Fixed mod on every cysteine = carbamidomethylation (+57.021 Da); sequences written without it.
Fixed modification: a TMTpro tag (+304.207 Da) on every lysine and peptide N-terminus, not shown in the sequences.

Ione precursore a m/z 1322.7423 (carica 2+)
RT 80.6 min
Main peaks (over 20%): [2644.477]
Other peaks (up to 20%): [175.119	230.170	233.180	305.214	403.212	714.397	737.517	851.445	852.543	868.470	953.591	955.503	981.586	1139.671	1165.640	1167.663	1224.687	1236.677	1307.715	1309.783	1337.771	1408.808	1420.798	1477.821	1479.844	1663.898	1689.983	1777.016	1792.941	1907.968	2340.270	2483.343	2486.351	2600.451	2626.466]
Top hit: KDEWGLAAPISPGPLTPMR [99%]
Calculated monoisotopic mass: 2643.4704 Da; Matched intensity: 91%; Bonds covered: 13 of 18; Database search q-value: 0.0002; Protein: Microtubule-associated protein 2 (Map2, P15146); Protein positions: 275-293; Species: Rattus norvegicus; Precursor neutral mass: 2643.470 Da; Order not fixed by the main ion series: P9-I10, P12-G13, P14-T16, P17-M18
Labelled peaks: y1 175.119, whole tag 305.214, y3 403.212, y6 714.397, b1 737.517, y8-NH3 851.445, b2 852.543, y8 868.470, a3 953.591, y9 955.503, b3 981.586, a4 1139.671, y11 1165.640, b4 1167.663, b5 1224.687, y12 1236.677, y13 1307.715, a6 1309.783, b6 1337.771, b7 1408.808, y14 1420.798, y15 1477.821, b8 1479.844, y16 1663.898, b10 1689.983, b11 1777.016, y17 1792.941, y18 1907.968, prec 2644.477

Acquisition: Sample species: Rattus norvegicus. Conditions of this sample: material: hippocampus; time: aged (70 weeks old at start); tmt mix: ethanol gavage and water gavage rats; fraction: 12. Proteolytic enzyme: trypsin. Tandem mass spectra were obtained on Q Exactive HF.